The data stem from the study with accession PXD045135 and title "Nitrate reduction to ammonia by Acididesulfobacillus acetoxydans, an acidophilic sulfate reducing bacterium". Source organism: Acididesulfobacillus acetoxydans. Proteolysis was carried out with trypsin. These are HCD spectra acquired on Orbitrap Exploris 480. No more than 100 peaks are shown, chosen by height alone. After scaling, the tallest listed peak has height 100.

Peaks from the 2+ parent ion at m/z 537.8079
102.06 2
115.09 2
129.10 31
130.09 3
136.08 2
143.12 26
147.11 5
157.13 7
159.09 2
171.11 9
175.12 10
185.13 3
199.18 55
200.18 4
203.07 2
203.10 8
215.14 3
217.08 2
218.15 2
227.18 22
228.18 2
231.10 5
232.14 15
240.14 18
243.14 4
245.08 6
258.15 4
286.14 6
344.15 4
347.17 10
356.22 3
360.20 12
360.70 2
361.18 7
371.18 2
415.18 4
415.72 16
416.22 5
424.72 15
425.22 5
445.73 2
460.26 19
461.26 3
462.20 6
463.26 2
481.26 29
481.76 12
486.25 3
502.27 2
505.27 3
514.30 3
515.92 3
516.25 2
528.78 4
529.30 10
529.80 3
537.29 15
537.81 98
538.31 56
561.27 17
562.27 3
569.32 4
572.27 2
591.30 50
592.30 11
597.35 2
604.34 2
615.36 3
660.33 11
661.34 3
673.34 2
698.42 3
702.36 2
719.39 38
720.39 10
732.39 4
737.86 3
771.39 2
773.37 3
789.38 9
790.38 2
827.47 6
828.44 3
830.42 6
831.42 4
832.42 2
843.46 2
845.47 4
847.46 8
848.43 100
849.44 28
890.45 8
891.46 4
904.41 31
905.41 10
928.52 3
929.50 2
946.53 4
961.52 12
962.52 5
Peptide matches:
- IIEKMVEGR, probability 99%
Modified residues: none | Chemical formula: C46H83N13O14S | Monoisotopic mass: 1073.5903 Da | Share of listed intensity explained: 66% | Bonds covered: 8 of 8 | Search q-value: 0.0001 | From protein: Elongation factor Ts (tsf, A0A8S0WQD7) | Protein's organism: Acididesulfobacillus acetoxydans
Fragment ions:
* 102.06 = imm. E
* 175.12 = y1
* 199.18 = a2
* 200.18 = a2 M+1
* 215.14 = int IE-CO
* 227.18 = b2
* 232.14 = y2
* 240.14 = int EK-H2O
* 243.14 = int IE
* 258.15 = int EK
* 356.22 = b3
* 360.20 = y6^2+
* 360.70 = y6^2+ M+1
* 361.18 = y3
* 415.72 = y7-H2O^2+
* 416.22 = y7-H2O^2+ M+1
* 424.72 = y7^2+
* 425.22 = y7^2+ M+1
* 460.26 = y4
* 461.26 = y4 M+1
* 481.26 = y8^2+
* 481.76 = y8^2+ M+1
* 502.27 = int IEKM
* 537.81 = parent^2+
* 538.31 = parent^2+ M+1
* 591.30 = y5
* 592.30 = y5 M+1
* 597.35 = b5-H2O
* 615.36 = b5
* 719.39 = y6
* 720.39 = y6 M+1
* 830.42 = y7-H2O
* 831.42 = y7-NH3
* 832.42 = y7-NH3 M+1
* 843.46 = b7
* 848.43 = y7
* 849.44 = y7 M+1
* 961.52 = y8
* 962.52 = y8 M+1
Another precursor seems to contribute: AVDEVVDGDR (2+, m/z 537.76): b2 171.11, b3 286.14, y3 347.17, b4 415.18, y4 462.20, y5 561.27, y6 660.33, y7 789.38, y8 904.41